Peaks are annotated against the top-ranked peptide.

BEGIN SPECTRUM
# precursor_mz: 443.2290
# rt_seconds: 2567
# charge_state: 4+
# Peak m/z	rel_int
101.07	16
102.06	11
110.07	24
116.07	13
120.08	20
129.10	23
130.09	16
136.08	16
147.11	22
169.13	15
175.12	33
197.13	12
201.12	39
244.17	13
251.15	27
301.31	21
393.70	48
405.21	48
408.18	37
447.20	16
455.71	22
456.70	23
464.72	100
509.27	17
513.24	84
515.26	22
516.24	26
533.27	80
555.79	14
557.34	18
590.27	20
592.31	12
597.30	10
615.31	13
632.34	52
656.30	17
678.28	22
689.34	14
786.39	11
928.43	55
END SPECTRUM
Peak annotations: y1 (175.12), y3 (405.21), y4 (533.27), y5 (632.34), b2 (251.15), b8 (928.43), b8++ (464.72), b9++ (513.24), y4-H2O (515.26), y4-NH3 (516.24), y5-NH3 (615.31), b8-H2O++ (455.71), Imm-Q (101.07), Imm-E (102.06), Imm-H (110.07), Imm-F (120.08)
Best hit: LHGRSFDDPIVQTER
Confidence: 99%
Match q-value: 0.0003; From protein: Heat shock 70 kDa protein 4L (Hspa4l, P48722); Species: Mus musculus

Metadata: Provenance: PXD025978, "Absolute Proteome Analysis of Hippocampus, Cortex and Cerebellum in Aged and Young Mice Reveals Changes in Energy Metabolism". organism=Mus musculus. Conditions of this sample: strain: C57BL/10J; extract: SDS lysate, MED FASP LysC and trypsin digest. Digest: trypsin. Mass spectrometer Q Exactive HF, fragmentation HCD.